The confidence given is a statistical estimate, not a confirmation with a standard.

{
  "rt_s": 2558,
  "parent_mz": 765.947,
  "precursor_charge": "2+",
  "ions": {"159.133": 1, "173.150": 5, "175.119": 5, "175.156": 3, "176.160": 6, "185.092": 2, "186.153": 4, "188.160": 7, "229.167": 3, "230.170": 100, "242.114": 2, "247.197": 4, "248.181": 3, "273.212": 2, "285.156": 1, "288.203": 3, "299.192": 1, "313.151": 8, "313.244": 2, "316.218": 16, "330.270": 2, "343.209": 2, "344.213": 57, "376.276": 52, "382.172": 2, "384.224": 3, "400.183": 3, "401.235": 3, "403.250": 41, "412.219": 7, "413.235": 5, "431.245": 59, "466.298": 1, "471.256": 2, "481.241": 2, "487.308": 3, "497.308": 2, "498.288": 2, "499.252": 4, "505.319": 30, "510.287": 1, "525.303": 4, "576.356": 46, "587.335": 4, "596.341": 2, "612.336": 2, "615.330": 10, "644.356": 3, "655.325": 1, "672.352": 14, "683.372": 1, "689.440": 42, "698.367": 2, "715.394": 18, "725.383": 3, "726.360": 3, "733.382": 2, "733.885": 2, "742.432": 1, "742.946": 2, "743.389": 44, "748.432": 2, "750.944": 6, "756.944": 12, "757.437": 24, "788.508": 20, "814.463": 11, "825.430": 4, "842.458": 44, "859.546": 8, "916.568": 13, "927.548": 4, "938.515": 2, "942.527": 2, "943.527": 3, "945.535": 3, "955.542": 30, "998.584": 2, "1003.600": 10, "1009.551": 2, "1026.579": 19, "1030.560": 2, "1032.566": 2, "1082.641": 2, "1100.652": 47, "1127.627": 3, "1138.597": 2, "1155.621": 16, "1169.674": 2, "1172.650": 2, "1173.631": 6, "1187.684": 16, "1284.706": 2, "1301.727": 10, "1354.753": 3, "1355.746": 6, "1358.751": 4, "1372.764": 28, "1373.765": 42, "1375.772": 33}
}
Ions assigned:
| m/z | ion |
|---|---|
| 185.092 | int. SP |
| 230.170 | whole tag |
| 242.114 | int. PSG |
| 313.151 | int. PSGA |
| 316.218 | a1 |
| 344.213 | b1 |
| 376.276 | y1 |
| 403.250 | a2 |
| 412.219 | int. PSGAV |
| 413.235 | b2-H2O |
| 431.245 | b2 |
| 487.308 | y2-H2O |
| 505.319 | y2 |
| 510.287 | b3-H2O |
| 525.303 | int. PSGAVL |
| 576.356 | y3 |
| 587.335 | a4 |
| 615.330 | b4 |
| 644.356 | a5 |
| 655.325 | b5-NH3 |
| 672.352 | b5 |
| 689.440 | y4 |
| 715.394 | a6 |
| 725.383 | b6-H2O |
| 726.360 | b6-NH3 |
| 743.389 | b6 |
| 756.944 | p-H2O^2+ |
| 757.437 | p-NH3^2+ |
| 788.508 | y5 |
| 814.463 | a7 |
| 825.430 | b7-NH3 |
| 842.458 | b7 |
| 859.546 | y6 |
| 916.568 | y7 |
| 927.548 | a8 |
| 938.515 | b8-NH3 |
| 955.542 | b8 |
| 998.584 | a9 |
| 1003.600 | y8 |
| 1009.551 | b9-NH3 |
| 1026.579 | b9 |
| 1082.641 | y9-H2O |
| 1100.652 | y9 |
| 1127.627 | a10 |
| 1138.597 | b10-NH3 |
| 1155.621 | b10 |
| 1169.674 | y10-H2O |
| 1187.684 | y10 |
Likeliest peptide: [TMT6plex]-NSPSGAVLAEK[TMT6plex], 99%
Mods: a TMT 6/10/11-plex tag on the N-terminus and a TMT 6/10/11-plex tag on K11; Elemental formula: C61[13C]8H117N15[15N]2O21; Monoisotopic mass: 1529.8819 Da; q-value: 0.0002; Taxon: Drosophila melanogaster; Order not fixed by the main ion series: none

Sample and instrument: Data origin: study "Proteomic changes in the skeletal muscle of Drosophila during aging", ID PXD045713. Taxon: Drosophila melanogaster. The peptides come from proteins digested with trypsin. Instrument: Orbitrap Fusion; fragmentation: HCD.